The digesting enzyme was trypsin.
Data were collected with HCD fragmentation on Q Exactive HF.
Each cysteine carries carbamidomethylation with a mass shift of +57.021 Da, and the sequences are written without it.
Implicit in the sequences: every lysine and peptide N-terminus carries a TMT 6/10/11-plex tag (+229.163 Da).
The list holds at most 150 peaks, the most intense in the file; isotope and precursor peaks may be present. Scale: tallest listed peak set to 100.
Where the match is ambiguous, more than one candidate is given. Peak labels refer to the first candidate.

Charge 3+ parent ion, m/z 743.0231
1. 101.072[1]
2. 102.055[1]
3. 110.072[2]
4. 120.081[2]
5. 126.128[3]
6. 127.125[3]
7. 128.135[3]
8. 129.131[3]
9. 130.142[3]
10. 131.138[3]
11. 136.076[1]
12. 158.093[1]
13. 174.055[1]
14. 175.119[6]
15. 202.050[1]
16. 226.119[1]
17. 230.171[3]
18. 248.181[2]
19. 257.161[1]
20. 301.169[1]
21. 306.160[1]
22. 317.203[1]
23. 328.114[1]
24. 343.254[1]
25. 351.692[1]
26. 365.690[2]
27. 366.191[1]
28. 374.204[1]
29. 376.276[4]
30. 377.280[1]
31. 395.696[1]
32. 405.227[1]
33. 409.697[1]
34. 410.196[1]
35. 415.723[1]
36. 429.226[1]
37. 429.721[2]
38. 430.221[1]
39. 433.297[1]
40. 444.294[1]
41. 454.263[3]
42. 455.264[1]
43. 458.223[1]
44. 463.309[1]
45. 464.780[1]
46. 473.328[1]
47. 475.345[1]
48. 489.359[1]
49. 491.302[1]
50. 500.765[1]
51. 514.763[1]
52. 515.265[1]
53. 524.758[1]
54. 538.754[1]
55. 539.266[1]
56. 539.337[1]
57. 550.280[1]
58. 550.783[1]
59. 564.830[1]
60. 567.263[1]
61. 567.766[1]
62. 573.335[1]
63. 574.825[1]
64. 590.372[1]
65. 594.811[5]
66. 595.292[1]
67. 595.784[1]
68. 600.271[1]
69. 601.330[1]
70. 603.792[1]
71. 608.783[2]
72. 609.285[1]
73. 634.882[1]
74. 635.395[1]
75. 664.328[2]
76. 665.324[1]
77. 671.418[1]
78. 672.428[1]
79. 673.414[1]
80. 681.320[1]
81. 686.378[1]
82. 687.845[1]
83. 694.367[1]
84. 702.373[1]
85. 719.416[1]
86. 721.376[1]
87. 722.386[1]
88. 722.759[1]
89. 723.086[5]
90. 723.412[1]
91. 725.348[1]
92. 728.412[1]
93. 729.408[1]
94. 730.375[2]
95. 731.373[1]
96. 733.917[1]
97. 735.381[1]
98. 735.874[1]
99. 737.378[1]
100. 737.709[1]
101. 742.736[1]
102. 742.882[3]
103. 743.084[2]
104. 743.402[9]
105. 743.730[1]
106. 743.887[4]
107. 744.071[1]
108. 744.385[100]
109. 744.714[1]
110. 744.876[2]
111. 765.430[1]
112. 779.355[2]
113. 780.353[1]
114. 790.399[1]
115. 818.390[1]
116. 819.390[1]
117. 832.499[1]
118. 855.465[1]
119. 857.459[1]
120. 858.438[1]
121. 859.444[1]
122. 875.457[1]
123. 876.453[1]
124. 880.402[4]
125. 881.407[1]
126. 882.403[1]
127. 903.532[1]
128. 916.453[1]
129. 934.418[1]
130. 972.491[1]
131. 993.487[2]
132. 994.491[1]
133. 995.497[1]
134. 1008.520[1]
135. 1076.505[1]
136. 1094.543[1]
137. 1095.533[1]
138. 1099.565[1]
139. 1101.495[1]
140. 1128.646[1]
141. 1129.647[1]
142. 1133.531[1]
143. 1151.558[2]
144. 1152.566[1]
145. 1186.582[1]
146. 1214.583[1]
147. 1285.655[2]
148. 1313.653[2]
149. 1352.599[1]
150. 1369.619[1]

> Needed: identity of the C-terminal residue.
R = arginine.

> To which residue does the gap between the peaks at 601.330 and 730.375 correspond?
Difference 129.045, in line with glutamate (E) (residue mass 129.043).

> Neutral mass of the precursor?
2226.047 Da [(m/z − 1.00728) × 3].

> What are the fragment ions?
  175.119 y1
  306.160 y2
  405.227 y3
  664.328 y5
  779.355 y6
  880.402 y7
  993.487 y8
  1094.543 y9
  1151.558 y10
  1369.619 y11
  317.203 b1
  454.263 b2
  601.330 b3
  301.169 b3^2+
  730.375 b4
  365.690 b4^2+
  858.438 b5
  429.721 b5^2+
  1076.505 b6
  538.754 b6^2+
  1133.531 b7
  567.263 b7^2+
  158.093 y1-NH3
  1352.599 y11-NH3
  608.783 b8-H2O^2+
  573.335 a3
  702.373 a4
  101.072 Q immonium
  102.055 E immonium
  110.072 H immonium
  120.081 F immonium
  230.171 tag ion
  126.128 tag reporter
  127.125 tag reporter
  128.135 tag reporter
  129.131 tag reporter
  130.142 tag reporter
  131.138 tag reporter
  366.191 b4^2+ 13C
  430.221 b5^2+ 13C
  455.264 b2 13C
  567.766 b7^2+ 13C
  609.285 b8-H2O^2+ 13C
  731.373 b4 13C
  780.353 y6 13C
  859.444 b5 13C
  881.407 y7 13C
  882.403 y7 13C2
  994.491 y8 13C
  995.497 y8 13C2
  1152.566 y10 13C

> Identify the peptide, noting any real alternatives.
{"SHFEQW[Dioxidation]GTLTDCVVMR": "90%"}

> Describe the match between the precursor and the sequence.
The m/z calculates to 743.0206, so the error is +3.3 ppm.

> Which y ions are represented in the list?
y1, y2, y3, y5, y6, y7, y8, y9, y10 and y11.

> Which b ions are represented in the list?
b1, b2, b3, b4, b5, b6 and b7.